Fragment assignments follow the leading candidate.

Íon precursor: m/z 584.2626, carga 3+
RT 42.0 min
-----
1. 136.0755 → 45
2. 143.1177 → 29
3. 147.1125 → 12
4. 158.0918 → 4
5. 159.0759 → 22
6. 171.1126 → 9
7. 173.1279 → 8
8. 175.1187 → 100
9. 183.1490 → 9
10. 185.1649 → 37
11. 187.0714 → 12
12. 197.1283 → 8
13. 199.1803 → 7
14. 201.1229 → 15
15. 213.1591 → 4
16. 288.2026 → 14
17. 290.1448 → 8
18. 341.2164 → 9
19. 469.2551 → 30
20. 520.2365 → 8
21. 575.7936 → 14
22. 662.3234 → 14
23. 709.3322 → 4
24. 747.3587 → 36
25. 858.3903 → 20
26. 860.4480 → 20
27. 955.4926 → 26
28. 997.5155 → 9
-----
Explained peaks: y_1 (175.1187), y_2 (290.1448), y_4 (520.2365), y_6 (747.3587), y_7 (860.4480), y_8 (997.5155), y_12++ (709.3322), b_2 (187.0714), y_1-NH3 (158.0918), a_2 (159.0759), internal INI (341.2164), immonium Y (136.0755)
Proposed peptide: DAM(+15.99)YAGEHINITEDR
Est. probability: 99%
Modifications: oxidation on M3
Formula: C72H111N21O28S
Calculated monoisotopic mass: 1749.7628 Da
Intensity explained: 52%

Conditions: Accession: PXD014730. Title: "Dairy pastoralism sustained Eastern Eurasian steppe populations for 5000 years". Recorded for this sample: organism: Homo sapiens (ancient); material: dental calculus; extract: demineralized, SP3 protein extraction. Digestion protease: trypsin. The instrument used was Q Exactive.